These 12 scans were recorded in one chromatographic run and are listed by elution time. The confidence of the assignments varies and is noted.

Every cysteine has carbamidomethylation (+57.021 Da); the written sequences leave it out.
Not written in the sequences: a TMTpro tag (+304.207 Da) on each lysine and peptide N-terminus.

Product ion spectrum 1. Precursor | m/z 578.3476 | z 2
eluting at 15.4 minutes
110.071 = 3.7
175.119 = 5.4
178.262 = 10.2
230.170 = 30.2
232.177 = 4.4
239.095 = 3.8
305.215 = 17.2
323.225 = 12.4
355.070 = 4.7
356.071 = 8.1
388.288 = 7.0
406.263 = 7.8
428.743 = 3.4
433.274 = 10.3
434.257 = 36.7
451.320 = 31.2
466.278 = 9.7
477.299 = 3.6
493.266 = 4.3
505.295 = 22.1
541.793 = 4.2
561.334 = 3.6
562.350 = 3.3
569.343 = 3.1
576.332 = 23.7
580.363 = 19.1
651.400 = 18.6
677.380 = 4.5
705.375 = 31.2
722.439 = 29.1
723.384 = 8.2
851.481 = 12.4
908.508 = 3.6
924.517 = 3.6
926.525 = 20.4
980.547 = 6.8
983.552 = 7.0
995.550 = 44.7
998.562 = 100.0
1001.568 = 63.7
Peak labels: none made
Peptide call: not identified

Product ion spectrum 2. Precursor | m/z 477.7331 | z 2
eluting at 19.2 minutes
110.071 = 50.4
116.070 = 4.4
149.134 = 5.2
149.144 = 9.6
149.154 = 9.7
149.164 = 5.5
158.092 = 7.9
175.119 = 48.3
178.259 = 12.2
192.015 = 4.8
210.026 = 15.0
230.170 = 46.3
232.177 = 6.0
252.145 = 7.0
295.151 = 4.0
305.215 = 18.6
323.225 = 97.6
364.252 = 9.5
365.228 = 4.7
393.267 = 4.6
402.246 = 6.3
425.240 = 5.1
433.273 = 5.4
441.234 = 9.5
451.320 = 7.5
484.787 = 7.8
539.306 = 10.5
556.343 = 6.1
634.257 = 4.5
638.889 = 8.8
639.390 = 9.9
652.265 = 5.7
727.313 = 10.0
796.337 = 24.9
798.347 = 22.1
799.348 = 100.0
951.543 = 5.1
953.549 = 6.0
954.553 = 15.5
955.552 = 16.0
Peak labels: none made
Peptide call: none found

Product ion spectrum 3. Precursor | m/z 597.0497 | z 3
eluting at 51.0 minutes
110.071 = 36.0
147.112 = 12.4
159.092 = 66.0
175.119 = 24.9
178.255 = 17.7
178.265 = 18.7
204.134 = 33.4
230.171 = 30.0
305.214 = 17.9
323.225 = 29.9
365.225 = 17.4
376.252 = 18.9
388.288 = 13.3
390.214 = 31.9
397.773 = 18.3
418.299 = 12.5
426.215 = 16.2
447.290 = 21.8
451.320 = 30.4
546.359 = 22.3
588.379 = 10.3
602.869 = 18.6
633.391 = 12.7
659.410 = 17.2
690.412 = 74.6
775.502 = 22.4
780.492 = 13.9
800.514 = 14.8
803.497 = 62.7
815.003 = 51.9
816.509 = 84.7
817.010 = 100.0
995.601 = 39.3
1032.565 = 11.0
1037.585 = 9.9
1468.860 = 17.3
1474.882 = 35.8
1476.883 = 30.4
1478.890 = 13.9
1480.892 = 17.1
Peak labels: 995.601 = y9; 175.119 = y1; 602.869 = b6++; 397.773 = b2++; 305.214 = cleaved tag; 659.410 = b7++
Peptide call: GKPANQLLALR (0.60)

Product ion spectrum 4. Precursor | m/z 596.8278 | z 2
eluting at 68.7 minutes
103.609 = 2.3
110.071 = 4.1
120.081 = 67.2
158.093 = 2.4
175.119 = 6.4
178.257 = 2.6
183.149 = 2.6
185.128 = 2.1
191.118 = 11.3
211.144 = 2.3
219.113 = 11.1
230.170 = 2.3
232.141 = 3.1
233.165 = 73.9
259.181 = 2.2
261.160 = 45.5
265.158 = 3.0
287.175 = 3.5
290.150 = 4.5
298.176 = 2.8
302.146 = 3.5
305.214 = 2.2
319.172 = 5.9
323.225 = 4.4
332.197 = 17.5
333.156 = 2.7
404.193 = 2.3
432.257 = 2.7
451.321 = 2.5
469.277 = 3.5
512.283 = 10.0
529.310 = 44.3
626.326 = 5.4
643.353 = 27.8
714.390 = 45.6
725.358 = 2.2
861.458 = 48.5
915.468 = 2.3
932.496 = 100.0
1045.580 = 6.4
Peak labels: none made
Peptide call: no reliable match

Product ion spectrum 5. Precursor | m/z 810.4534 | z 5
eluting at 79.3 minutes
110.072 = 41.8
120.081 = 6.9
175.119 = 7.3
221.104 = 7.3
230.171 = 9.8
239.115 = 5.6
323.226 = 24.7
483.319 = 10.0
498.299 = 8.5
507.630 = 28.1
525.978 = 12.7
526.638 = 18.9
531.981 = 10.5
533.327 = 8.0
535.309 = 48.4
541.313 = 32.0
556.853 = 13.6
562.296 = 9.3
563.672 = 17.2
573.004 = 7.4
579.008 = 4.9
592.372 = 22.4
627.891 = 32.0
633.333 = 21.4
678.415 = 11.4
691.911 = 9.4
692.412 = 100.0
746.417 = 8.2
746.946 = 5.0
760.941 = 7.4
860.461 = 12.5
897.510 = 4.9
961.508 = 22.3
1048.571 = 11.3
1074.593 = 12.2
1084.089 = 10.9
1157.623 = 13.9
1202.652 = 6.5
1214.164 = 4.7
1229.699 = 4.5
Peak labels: none made
Peptide call: not identified

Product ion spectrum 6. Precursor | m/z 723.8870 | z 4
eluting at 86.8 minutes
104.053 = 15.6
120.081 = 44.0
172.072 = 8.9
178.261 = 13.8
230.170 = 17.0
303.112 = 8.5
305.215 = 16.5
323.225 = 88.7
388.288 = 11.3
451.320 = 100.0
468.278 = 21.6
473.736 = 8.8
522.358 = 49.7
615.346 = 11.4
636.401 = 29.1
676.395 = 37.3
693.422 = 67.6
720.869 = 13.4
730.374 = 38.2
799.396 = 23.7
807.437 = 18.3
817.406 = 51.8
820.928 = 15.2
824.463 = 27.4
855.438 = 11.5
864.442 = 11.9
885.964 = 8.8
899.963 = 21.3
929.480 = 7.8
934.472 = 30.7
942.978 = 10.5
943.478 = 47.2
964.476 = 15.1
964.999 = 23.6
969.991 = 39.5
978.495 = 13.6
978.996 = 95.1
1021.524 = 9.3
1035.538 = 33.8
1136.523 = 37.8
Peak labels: none made
Peptide call: no reliable match

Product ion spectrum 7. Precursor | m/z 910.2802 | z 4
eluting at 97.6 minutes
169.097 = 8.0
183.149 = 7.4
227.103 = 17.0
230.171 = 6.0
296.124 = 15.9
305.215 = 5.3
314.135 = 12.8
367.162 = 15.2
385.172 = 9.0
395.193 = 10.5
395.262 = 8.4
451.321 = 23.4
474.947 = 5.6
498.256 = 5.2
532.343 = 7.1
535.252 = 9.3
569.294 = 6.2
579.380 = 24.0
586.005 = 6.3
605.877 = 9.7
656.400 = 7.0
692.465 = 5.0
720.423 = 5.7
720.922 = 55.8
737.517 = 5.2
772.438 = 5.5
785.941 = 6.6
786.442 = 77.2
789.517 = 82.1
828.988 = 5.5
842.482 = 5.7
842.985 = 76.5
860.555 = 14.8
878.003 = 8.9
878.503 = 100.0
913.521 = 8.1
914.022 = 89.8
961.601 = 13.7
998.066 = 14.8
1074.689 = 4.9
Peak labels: none made
Peptide call: none found
Part of the spectrum fits: KGPTAFTEMLAAPAPESALAITAPIQK (4+, m/z 910.03): 451.321 = y1; 579.380 = y2; 692.465 = y3; 789.517 = y4; 860.555 = y5; 961.601 = y6; 1074.689 = y7

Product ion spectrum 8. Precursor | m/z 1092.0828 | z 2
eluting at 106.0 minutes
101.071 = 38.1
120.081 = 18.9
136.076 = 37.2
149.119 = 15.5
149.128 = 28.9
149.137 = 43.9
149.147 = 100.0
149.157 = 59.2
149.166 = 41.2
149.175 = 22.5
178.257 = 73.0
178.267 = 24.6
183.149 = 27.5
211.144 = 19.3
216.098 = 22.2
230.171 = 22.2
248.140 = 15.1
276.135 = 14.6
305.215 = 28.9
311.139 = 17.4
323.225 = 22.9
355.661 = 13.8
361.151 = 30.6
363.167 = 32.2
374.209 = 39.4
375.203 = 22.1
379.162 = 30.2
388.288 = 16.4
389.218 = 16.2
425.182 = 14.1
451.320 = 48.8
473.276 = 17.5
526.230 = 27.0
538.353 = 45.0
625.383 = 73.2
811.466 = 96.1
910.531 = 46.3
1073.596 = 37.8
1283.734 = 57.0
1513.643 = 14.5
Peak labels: none made
Peptide call: not identified

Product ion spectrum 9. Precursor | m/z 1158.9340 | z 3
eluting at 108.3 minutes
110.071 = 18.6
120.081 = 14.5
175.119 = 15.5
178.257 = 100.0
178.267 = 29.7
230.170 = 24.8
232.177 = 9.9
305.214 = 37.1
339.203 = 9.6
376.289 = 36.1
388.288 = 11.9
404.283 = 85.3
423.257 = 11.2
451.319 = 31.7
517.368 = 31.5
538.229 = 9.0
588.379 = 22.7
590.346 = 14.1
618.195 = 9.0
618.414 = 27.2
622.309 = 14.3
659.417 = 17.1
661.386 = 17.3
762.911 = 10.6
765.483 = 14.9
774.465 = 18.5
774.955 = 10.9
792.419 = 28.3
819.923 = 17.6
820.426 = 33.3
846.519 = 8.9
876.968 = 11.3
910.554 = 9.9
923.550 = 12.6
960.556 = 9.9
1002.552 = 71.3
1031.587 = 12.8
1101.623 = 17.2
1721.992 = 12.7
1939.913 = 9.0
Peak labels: 404.283 = b1; 1002.552 = y8; 305.214 = cleaved tag; 376.289 = a1; 517.368 = b2; 792.419 = y6; 618.414 = b3; 175.119 = y1; 765.483 = b4; 120.081 = immonium F; 622.309 = y4; 923.550 = b6; 774.955 = y10++
Peptide call: VITFTGCMGETYFDNKPIGLWNFR (0.90)
Mass error: +1.2 ppm; From protein: Laminin subunit alpha-2 (Lama2, Q60675); Position in protein: 2292-2315
Further peaks fit a co-eluting peptide: VADALANAAGHLDDLPGALSALSDLHAHK (3+, m/z 1157.97): 451.319 = y1; 588.379 = y2; 590.346 = b3; 659.417 = y3; 661.386 = b4; 774.465 = b5; 1101.623 = b9

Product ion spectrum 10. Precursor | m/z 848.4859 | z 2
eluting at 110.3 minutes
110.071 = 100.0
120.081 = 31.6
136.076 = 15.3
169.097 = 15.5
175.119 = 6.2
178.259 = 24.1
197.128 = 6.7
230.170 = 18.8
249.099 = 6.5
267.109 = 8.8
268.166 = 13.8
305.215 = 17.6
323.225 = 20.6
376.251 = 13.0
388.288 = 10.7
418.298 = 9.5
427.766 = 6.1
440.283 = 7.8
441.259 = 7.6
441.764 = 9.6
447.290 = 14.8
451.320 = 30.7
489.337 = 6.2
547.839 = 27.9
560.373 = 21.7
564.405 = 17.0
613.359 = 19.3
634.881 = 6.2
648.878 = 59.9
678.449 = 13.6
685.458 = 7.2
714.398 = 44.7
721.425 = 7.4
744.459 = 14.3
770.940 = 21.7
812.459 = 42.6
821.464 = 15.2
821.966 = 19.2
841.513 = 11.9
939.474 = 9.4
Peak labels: none made
Peptide call: not identified

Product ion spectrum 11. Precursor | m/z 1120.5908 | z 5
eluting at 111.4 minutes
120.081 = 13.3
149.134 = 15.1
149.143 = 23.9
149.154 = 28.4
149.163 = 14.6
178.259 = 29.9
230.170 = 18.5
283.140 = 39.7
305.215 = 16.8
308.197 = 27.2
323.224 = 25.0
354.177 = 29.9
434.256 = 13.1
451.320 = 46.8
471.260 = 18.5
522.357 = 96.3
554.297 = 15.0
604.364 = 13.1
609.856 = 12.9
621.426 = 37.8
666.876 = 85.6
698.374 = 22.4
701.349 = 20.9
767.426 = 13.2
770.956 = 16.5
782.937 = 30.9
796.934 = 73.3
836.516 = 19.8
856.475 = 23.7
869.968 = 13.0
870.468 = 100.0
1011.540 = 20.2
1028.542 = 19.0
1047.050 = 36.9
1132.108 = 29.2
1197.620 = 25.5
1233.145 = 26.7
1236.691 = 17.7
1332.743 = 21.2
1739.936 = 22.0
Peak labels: none made
Peptide call: not identified

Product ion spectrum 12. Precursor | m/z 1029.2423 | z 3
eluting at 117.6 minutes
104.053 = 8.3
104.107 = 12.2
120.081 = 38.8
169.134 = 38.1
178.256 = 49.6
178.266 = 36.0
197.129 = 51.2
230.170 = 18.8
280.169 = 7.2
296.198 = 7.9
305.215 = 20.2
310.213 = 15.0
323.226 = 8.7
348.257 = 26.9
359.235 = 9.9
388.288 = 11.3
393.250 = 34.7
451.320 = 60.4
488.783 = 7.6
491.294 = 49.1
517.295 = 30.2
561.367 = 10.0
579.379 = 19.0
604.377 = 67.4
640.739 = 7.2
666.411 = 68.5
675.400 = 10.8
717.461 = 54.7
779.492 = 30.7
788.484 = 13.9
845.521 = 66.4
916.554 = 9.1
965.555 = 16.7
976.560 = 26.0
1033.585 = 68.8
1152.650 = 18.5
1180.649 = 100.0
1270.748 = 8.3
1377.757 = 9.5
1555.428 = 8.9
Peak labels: none made
Peptide call: not identified
Part of the spectrum fits: WILQMGFPVITVNTNTGEISQK (3+, m/z 1028.91): 451.320 = y1; 579.379 = y2; 604.377 = b2; 666.411 = y3; 717.461 = b3; 779.492 = y4; 845.521 = b4; 965.555 = y6; 976.560 = b5; 1033.585 = b6; 1180.649 = b7

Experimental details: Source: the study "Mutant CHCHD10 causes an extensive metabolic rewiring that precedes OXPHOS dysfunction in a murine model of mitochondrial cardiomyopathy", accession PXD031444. The sample derives from Mus musculus. Sample conditions: material: heart. Enzymatic digestion was performed using trypsin. Mass spectrometer Orbitrap Fusion Lumos, fragmentation HCD.